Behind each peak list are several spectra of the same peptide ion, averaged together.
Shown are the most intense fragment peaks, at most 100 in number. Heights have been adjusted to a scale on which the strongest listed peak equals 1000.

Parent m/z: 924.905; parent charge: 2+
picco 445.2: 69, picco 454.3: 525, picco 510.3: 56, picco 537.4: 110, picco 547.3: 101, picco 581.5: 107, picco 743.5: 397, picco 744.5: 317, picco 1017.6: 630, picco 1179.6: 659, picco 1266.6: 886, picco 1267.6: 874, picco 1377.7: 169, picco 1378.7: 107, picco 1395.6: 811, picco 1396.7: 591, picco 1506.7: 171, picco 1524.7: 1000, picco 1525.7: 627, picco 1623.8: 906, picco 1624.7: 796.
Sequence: PQVEESYGSEYGSGFGR (probable)
Mods: none | Intensity explained: 87% | Residues the ladder does not order: P1-Q2, Y7-E10, Y11-R17
Peak labels:
1524.7	y14
1623.8	y15
1266.6	y12
1267.6	y12 isotope
1395.6	y13
1624.7	y15 isotope
1179.6	y11
1525.7	y14 isotope
1396.7	y13 isotope
454.3	b4
743.5	y7
1506.7	y14-H2O
1377.7	y13-H2O
1378.7	y13-H2O isotope
581.5	y11-H2O^2

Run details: Organism of origin: Zea mays. MS2 fragmentation method: HCD. Low-resolution MS/MS; allow 0.5 m/z on fragment masses.